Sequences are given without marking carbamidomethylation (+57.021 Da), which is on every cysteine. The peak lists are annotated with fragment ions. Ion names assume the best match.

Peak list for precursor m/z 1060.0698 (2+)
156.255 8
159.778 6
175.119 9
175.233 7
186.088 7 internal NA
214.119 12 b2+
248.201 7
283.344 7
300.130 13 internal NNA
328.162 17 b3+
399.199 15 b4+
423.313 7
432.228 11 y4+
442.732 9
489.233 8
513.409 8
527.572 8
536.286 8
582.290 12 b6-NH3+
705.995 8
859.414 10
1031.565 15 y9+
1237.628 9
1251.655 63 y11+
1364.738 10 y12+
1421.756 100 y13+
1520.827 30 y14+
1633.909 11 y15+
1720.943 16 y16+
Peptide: VNNASLVGIGYTQTLRPGMK - high, 99%
Elemental formula: C92H155N27O28S; Theoretical neutral mass: 2118.1256 Da; Precursor error: -0.2 ppm; Explained intensity: 74%; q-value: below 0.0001; Neutral mass: 2118.125 Da; Residues the ladder does not order: V1-N2, G10-Y11, T12-R16, P17-K20

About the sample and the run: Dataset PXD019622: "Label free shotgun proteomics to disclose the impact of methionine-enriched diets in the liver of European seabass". The sample analysed here came from Dicentrarchus labrax. Recorded for this sample: material: liver; time: 85 days of feeding. Protein digestion was performed with trypsin. Data acquired on Q Exactive.